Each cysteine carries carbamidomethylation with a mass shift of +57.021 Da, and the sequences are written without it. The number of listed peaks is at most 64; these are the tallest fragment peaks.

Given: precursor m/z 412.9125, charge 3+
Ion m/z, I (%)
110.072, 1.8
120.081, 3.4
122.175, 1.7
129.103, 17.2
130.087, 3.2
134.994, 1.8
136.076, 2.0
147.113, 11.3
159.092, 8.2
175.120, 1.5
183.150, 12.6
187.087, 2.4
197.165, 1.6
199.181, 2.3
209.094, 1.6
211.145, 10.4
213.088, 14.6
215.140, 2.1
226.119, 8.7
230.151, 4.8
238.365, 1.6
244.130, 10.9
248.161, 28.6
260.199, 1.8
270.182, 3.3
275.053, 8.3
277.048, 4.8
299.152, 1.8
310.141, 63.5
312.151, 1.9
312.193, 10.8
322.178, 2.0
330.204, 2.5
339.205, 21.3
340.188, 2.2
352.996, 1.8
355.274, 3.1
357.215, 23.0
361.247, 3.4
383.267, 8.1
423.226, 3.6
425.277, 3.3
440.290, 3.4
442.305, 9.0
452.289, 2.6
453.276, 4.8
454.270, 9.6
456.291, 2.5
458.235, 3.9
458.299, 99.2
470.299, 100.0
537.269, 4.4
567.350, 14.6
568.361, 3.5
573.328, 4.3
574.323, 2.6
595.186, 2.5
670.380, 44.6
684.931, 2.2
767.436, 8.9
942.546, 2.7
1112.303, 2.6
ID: DKIIPPDPITK
Reliability: almost certain
Precursor error: +2.5 ppm; Species: Homo sapiens; Observed mass: 1235.716 Da; Order taken from the database: D1-K2
Identified fragments:
470.30 → b(4)
458.30 → y(4)
310.14 → int(PPD)
670.38 → y(6)
248.16 → y(2)
357.22 → b(3)
339.21 → b(3)-18
129.10 → y(1)-18
213.09 → int(PD)
567.35 → b(5)
183.15 → int(IP-28)
147.11 → y(1)
244.13 → b(2)
312.19 → int(PIT)
211.15 → int(IP)
442.31 → a(4)
767.44 → y(7)
226.12 → b(2)-18
453.28 → b(4)-17
230.15 → y(2)-18
573.33 → y(5)
423.23 → int(IPPD)
361.25 → y(3)
440.29 → y(4)-18
130.09 → y(1)-17
355.27 → int(KII)
452.29 → b(4)-18
340.19 → b(3)-17
215.14 → int(IT)

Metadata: The sample under study is from Homo sapiens. The peptides come from proteins digested with trypsin. For these spectra the fragmentation method was HCD.